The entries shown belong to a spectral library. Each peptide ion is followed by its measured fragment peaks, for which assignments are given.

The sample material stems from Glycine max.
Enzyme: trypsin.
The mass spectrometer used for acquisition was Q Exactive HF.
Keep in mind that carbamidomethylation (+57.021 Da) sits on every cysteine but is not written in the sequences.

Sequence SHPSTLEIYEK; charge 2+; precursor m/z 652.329
92.360   35
110.072   228 [imm H]
120.081   48
129.103   231 [y1-H2O]
130.086   141 [y1-NH3]
136.075   179 [imm Y]
141.066   94
143.118   31
147.077   35
147.113   126 [y1]
152.082   111
158.093   29
159.113   52
166.061   54
167.093   101
169.061   53
173.128   47
175.119   189
179.093   96
185.129   48
185.165   121
186.087   281
187.144   49 [int. TL-CO]
195.088   144
197.103   218 [a2]
208.072   284
215.139   32 [int. TL]
225.098   1000 [b2]
258.144   41 [y2-H2O]
276.156   32 [y2]
286.139   37 [int. PST]
304.159   36
347.203   49
439.219   101 [y3]
441.217   114
528.265   163 [int. PSTLE]
552.295   38
572.261   48
671.323   92
752.349   34
940.429   94
941.418   55
1079.562   243 [y9]
1080.549   132
Conf.: 99%